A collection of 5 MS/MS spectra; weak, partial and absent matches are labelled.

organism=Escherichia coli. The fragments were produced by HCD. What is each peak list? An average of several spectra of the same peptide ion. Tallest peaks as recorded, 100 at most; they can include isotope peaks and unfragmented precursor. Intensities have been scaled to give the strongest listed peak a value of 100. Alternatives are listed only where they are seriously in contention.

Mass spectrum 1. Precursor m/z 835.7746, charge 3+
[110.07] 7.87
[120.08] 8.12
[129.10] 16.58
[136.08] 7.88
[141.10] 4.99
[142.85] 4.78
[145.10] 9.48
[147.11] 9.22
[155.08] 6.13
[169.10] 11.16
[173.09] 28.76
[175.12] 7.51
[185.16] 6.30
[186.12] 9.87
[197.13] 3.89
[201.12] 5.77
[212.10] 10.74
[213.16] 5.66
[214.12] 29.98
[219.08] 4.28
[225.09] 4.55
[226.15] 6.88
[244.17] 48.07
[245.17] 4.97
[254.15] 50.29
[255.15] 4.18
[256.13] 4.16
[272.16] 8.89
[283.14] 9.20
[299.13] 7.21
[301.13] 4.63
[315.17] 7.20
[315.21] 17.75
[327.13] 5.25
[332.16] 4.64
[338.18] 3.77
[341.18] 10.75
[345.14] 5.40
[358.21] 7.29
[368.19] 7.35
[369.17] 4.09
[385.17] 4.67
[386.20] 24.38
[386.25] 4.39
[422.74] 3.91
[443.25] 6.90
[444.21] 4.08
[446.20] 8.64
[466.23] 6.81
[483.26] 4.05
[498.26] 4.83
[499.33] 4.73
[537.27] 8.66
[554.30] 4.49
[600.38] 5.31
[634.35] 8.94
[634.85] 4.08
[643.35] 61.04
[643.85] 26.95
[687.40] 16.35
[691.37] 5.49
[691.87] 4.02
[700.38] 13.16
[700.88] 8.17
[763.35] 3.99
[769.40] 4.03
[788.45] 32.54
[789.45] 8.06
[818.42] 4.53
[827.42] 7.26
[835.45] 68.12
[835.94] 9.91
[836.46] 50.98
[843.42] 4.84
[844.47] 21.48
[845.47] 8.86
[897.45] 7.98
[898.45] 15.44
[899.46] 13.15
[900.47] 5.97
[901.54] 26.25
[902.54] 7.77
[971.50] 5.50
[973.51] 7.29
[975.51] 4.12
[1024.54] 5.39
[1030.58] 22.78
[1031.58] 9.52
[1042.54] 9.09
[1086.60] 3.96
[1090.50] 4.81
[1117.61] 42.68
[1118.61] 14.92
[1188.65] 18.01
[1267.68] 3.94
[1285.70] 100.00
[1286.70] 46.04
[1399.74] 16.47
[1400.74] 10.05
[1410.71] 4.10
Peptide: ETNVVLKPGMTFTIEPMVN[Deamidated]AGKK (0.50); else ETN[Deamidated]VVLKPGMTFTIEPMVNAGKK (0.05); else anything else (0.45)
Identified fragments (first sequence): 120.08 -> F immonium, 129.10 -> y1-H2O, 147.11 -> y1, 315.21 -> y3-NH3, 327.13 -> b3-H2O, 345.14 -> b3, 386.25 -> y4-NH3, 444.21 -> b4, 973.51 -> y18-NH3++, 1188.65 -> y11

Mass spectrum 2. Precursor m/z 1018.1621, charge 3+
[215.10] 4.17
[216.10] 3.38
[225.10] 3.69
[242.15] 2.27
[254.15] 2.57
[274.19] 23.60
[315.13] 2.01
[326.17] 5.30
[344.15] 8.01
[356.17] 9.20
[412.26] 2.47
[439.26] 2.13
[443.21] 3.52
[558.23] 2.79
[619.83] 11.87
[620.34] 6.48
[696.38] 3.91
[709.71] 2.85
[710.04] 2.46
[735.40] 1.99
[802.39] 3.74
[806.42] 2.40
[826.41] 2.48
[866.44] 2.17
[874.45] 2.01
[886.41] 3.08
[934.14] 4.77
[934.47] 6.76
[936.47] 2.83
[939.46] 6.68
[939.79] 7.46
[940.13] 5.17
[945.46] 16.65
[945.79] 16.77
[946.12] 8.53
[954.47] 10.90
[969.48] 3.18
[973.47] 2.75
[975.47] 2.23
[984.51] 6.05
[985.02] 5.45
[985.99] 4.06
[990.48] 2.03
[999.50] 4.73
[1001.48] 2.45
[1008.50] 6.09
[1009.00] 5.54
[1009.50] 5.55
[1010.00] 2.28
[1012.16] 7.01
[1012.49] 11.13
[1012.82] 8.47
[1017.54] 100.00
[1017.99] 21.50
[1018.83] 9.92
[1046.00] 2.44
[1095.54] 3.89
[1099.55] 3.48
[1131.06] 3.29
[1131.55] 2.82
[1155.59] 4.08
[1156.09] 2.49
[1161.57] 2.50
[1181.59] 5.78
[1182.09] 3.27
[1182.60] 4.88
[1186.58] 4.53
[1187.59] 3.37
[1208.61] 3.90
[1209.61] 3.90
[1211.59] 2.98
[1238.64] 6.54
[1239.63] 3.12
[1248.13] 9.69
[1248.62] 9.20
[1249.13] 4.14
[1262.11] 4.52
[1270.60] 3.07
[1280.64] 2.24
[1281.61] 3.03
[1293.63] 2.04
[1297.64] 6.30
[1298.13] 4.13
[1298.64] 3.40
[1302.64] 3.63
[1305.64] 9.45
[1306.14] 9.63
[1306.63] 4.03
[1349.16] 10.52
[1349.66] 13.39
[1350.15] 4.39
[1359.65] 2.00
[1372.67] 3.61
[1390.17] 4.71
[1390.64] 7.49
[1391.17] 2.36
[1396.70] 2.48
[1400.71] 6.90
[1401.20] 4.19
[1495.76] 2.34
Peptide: FAHSN[Deamidated]GQLNDTLTEVADGTLRDLGHDVR (0.90)
Identified fragments: 274.19 -> y2, 356.17 -> b3, 443.21 -> b4, 558.23 -> b5, 619.83 -> y11++, 620.34 -> y11++ iso1, 696.38 -> y6, 945.46 -> y26+++, 945.79 -> y26+++ iso1, 946.12 -> y26+++ iso2, 984.51 -> y18++, 985.02 -> y18++ iso1, 1012.16 -> precursor-H2O+++, 1012.49 -> precursor-H2O+++ iso1, 1012.82 -> precursor-H2O+++ iso2, 1155.59 -> y21++, 1156.09 -> y21++ iso1, 1238.64 -> y11, 1239.63 -> y23-NH3++, 1248.13 -> y23++, 1248.62 -> y23++ iso1, 1249.13 -> y23++ iso2, 1281.61 -> b12-H2O, 1305.64 -> y24++, 1306.14 -> y24++ iso1, 1306.63 -> y24++ iso2, 1349.16 -> y25++, 1349.66 -> y25++ iso1, 1350.15 -> y25++ iso2, 1390.17 -> b26++

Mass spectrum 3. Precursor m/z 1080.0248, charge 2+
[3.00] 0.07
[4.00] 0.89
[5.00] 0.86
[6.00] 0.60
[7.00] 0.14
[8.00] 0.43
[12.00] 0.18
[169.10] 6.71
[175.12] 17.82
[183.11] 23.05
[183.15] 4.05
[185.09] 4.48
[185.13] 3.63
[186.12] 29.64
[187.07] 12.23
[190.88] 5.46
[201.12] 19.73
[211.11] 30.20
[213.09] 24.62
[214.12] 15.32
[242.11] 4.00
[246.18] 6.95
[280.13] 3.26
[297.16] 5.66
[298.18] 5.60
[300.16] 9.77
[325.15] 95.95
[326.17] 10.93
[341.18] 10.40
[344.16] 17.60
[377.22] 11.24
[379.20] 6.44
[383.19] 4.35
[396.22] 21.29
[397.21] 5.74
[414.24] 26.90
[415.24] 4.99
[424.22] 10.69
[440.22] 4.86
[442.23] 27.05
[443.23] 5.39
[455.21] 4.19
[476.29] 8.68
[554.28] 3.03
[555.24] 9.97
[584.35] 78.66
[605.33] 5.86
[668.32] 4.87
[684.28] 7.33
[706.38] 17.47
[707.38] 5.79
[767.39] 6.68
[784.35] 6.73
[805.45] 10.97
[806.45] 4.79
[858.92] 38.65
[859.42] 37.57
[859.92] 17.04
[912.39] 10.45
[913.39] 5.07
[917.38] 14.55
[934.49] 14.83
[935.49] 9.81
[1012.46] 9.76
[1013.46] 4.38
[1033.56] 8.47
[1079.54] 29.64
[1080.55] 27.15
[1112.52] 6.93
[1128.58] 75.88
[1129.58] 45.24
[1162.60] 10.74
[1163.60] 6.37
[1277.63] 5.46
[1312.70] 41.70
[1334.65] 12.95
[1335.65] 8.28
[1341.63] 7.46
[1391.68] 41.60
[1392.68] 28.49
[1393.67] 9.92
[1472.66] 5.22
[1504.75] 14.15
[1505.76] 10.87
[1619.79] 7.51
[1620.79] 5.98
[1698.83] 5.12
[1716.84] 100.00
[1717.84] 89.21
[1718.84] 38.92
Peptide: EVN[Deamidated]VPDIGGDEVEVTEVMVK (0.99)
Identified fragments: 201.12 -> a2, 211.11 -> b2-H2O, 246.18 -> y2, 326.17 -> internal PDI, 377.22 -> y3, 383.19 -> internal PDIG, 440.22 -> internal PDIGG, 476.29 -> y4, 555.24 -> internal PDIGGD, 605.33 -> y5, 706.38 -> y6, 707.38 -> y6 iso1, 805.45 -> y7, 806.45 -> y7 iso1, 858.92 -> y16++, 859.42 -> y16++ iso1, 859.92 -> y16++ iso2, 934.49 -> y8, 935.49 -> y8 iso1, 1033.56 -> y9, 1162.60 -> y10, 1163.60 -> y10 iso1, 1277.63 -> y11, 1334.65 -> y12, 1335.65 -> y12 iso1, 1391.68 -> y13, 1392.68 -> y13 iso1, 1393.67 -> y13 iso2, 1504.75 -> y14, 1505.76 -> y14 iso1, 1619.79 -> y15, 1620.79 -> y15 iso1, 1698.83 -> y16-H2O, 1716.84 -> y16, 1717.84 -> y16 iso1, 1718.84 -> y16 iso2

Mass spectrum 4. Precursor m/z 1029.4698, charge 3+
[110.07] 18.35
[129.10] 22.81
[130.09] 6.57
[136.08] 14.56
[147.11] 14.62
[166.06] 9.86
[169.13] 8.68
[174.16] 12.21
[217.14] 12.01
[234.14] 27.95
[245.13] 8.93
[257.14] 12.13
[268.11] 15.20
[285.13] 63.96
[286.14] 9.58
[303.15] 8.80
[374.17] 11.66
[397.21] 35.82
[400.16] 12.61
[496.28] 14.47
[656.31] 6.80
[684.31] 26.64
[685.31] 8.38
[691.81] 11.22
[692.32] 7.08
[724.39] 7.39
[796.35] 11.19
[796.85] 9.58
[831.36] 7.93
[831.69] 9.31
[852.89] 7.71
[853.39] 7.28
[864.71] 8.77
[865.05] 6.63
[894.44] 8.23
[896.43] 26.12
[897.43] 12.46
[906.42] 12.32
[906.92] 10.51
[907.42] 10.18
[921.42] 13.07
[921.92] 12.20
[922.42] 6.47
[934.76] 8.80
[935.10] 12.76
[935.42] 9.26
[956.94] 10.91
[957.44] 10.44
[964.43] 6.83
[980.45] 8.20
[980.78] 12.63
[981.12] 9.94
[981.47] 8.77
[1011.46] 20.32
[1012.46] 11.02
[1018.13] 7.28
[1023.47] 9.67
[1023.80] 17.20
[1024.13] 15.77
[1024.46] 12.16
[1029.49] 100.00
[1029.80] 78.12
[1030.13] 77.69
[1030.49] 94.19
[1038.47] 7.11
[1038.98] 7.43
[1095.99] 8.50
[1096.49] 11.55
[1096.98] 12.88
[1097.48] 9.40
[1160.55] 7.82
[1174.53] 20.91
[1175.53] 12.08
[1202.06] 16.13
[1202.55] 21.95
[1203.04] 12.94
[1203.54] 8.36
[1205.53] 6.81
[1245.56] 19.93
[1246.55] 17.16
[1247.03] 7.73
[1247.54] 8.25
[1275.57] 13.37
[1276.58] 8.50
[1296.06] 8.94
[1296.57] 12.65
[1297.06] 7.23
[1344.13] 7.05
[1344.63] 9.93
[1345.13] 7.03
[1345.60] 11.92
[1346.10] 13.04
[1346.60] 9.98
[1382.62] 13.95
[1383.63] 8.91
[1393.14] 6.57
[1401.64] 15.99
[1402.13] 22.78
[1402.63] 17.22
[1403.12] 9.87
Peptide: FHN[Deamidated]GNLPLHEN[Deamidated]GMQIHAYN[Deamidated]GDEVVYSK (0.98)
Identified fragments: 110.07 -> H immonium, 129.10 -> y1-H2O, 130.09 -> y1-NH3, 136.08 -> Y immonium, 147.11 -> y1, 234.14 -> y2, 257.14 -> a2, 285.13 -> b2, 286.14 -> b2 iso1, 397.21 -> y3, 400.16 -> b3, 496.28 -> y4, 656.31 -> a6, 684.31 -> b6, 685.31 -> b6 iso1, 691.81 -> y12++, 692.32 -> y12++ iso1, 724.39 -> y6, 796.35 -> b14++, 796.85 -> b14++ iso1, 852.89 -> b15++, 853.39 -> b15++ iso1, 894.44 -> b8, 896.43 -> y8, 897.43 -> y8 iso1, 906.42 -> y16++, 906.92 -> y16++ iso1, 907.42 -> y16++ iso2, 921.42 -> b16++, 921.92 -> b16++ iso1, 922.42 -> b16++ iso2, 934.76 -> y25+++, 935.10 -> y25+++ iso1, 935.42 -> y25+++ iso2, 956.94 -> b17++, 957.44 -> b17++ iso1, 980.45 -> y26+++, 980.78 -> y26+++ iso1, 981.12 -> y26+++ iso2, 981.47 -> y26+++ iso3, 1011.46 -> y9, 1012.46 -> y9 iso1, 1023.47 -> precursor-H2O+++, 1023.80 -> precursor-H2O+++ iso1, 1024.13 -> precursor-H2O+++ iso2, 1024.46 -> precursor-H2O+++ iso3, 1038.47 -> b18++, 1038.98 -> b18++ iso1, 1095.99 -> b19++, 1096.49 -> b19++ iso1, 1096.98 -> b19++ iso2, 1097.48 -> b19++ iso3, 1160.55 -> b10, 1174.53 -> y10, 1175.53 -> y10 iso1, 1202.06 -> y21++, 1202.55 -> y21++ iso1, 1203.04 -> y21++ iso2, 1203.54 -> y21++ iso3, 1245.56 -> y11, 1246.55 -> y11 iso1, 1247.54 -> y11 iso2, 1275.57 -> b11, 1276.58 -> b11 iso1, 1296.06 -> b23++, 1296.57 -> b23++ iso1, 1297.06 -> b23++ iso2, 1344.13 -> y24++, 1344.63 -> y24++ iso1, 1345.13 -> y24++ iso2, 1345.60 -> b24++, 1346.10 -> b24++ iso1, 1346.60 -> b24++ iso2, 1382.62 -> y12, 1383.63 -> y12 iso1, 1401.64 -> y25++, 1402.13 -> y25++ iso1, 1402.63 -> y25++ iso2, 1403.12 -> y25++ iso3

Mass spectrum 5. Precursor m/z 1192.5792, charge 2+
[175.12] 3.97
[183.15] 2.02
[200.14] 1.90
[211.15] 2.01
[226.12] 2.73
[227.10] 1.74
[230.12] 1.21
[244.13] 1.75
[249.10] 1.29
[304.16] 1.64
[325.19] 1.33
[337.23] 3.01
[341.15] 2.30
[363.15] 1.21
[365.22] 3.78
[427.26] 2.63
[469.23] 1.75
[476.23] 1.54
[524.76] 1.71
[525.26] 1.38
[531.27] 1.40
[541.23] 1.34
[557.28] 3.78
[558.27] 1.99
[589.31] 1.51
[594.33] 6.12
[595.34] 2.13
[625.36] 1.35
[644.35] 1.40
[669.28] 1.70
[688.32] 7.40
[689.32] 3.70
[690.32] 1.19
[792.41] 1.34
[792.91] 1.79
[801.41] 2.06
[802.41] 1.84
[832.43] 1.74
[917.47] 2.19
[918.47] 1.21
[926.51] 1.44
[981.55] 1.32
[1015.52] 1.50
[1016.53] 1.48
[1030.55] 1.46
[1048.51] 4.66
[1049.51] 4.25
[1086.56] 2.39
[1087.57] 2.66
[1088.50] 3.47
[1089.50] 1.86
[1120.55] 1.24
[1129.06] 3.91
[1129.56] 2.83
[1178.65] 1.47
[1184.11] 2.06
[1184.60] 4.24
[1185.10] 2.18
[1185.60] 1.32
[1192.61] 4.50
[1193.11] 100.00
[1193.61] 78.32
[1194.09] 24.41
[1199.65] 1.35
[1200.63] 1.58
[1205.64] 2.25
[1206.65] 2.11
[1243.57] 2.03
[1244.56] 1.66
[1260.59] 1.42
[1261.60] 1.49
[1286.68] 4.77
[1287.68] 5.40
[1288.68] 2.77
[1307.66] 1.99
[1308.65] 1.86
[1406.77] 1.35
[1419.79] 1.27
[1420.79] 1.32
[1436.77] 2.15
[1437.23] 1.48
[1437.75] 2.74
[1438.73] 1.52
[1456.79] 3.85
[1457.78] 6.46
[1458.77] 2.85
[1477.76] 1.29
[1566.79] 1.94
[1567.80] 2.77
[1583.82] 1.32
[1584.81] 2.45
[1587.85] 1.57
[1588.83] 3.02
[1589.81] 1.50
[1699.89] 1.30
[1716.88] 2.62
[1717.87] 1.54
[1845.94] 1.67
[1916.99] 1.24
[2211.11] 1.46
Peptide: GAPQDAEQMGISLAEELLNNGAR (0.70); else GAPQN[Deamidated]AEQMGISLAEELLNNGAR (0.20)
Identified fragments (first sequence): 175.12 -> y1, 226.12 -> b3, 531.27 -> y5, 644.35 -> y6, 669.28 -> b7, 1015.52 -> y9, 1016.53 -> y9 iso1, 1086.56 -> y10, 1087.57 -> y10 iso1, 1199.65 -> y11, 1286.68 -> y12, 1287.68 -> y12 iso1, 1288.68 -> y12 iso2, 1456.79 -> y14, 1457.78 -> y14 iso1, 1458.77 -> y14 iso2